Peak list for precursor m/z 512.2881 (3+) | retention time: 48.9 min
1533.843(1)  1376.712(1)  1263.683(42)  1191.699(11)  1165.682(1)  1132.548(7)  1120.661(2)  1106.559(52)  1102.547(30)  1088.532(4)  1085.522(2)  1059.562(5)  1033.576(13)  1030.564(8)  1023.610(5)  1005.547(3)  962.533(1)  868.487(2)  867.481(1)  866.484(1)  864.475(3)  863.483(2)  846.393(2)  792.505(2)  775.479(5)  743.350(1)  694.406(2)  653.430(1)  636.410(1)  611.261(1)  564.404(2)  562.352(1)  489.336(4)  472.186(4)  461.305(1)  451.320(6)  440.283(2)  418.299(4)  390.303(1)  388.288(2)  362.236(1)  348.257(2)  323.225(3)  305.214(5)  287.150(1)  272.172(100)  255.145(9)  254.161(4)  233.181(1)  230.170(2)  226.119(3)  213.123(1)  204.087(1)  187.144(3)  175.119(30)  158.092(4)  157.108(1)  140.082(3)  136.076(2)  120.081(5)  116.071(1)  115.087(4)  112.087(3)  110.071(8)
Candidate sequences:
1. (+304.21)-LAFRPQMDPR, 0.99
Elemental formula: C62[13C]7H112N18[15N]2O17S | Matched intensity: 52% | Bond coverage: 6 of 9 | Precursor neutral mass: 1533.842 Da | Order not fixed by the main ion series: P5-D8
Fragment ions:
112.087 → Imm-R-17
120.081 → Imm-F
157.108 → y1-18
158.092 → y1-17
175.119 → y1
226.119 → int PQ
254.161 → y2-18
255.145 → y2-17
272.172 → y2
305.214 → intact tag
390.303 → a1
418.299 → b1
472.186 → int PQMD
489.336 → b2
636.410 → b3
743.350 → y6
775.479 → b4-17
792.505 → b4
1263.683 → b8

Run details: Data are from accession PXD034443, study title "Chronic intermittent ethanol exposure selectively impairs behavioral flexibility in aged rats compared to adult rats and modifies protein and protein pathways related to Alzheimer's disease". This sample is of Rattus norvegicus origin. Sample details: material: hippocampus; time: aged (70 weeks old at start); tmt mix: ethanol gavage and water gavage rats; fraction: 13. The digest was prepared with trypsin. Instrument used: Q Exactive HF.